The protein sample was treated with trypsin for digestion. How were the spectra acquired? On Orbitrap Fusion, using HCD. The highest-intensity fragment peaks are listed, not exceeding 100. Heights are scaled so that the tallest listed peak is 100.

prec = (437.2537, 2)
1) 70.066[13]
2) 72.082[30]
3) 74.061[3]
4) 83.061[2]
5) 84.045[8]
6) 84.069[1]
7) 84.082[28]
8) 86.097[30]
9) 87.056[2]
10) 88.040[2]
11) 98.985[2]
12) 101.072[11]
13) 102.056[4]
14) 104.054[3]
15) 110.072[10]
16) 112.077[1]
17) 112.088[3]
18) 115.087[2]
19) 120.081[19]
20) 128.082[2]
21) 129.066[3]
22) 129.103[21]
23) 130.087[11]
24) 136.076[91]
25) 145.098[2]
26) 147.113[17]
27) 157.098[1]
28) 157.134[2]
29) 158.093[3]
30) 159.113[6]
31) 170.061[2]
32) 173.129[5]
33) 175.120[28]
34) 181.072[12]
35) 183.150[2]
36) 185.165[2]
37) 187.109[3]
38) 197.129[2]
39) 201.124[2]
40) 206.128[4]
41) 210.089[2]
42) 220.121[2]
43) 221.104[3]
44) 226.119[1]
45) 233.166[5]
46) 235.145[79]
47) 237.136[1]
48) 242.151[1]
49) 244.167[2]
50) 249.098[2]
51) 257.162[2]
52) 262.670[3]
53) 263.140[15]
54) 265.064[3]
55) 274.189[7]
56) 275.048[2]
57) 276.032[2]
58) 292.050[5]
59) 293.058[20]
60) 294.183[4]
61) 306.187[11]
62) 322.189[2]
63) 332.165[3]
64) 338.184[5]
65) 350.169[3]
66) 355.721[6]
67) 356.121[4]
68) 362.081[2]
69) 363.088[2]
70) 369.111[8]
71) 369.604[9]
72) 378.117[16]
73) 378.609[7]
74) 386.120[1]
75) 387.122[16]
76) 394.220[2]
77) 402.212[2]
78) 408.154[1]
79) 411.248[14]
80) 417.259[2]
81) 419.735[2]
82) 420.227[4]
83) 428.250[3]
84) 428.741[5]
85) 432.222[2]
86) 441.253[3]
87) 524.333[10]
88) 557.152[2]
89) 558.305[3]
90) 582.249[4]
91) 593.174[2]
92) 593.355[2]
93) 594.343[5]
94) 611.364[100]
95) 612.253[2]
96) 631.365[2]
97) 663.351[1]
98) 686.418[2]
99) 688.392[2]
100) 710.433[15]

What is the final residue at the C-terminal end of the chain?
That is arginine (R).

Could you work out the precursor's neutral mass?
872.493 Da, which is the difference m/z − 1.00728 multiplied by 2.

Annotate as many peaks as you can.
y5 611.364, imm. Y 136.076, a2 235.145, imm. L/I 86.097, imm. V 72.082, y1 175.120, b2 263.140, y6 710.433, y3 411.248, y5^2+ 306.187, imm. H 110.072, y4 524.333, y2 274.189, int VS-CO 159.113, y6^2+ 355.721, int SLH 338.184, y5-NH3 594.343, int SL-CO 173.129, parent-NH3^2+ 428.741, b3 350.169, b3-H2O 332.165, y1-NH3 158.093, int VS 187.109, imm. R-NH3 112.088, y4^2+ 262.670, parent-H2O^2+ 428.250, int SL 201.124, y3-NH3 394.220, y2-NH3 257.162, y5-H2O 593.355, int HV 237.136

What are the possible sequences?
YVSLHVR (confident, 99%)

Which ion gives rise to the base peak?
Assignment for m/z 611.364: y5, i.e. the last 5 residues (SLHVR), charge 1+.

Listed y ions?
y1, y2, y3, y4, y5 and y6.

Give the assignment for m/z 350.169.
The ion b3 gives the peak at m/z 350.169; it corresponds to the first 3 residues (YVS), charge 1+.

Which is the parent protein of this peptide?
N-alpha-acetyltransferase 10 (NAA10, P41227), residues 106 to 112 (other genes whose proteins hold it: 1).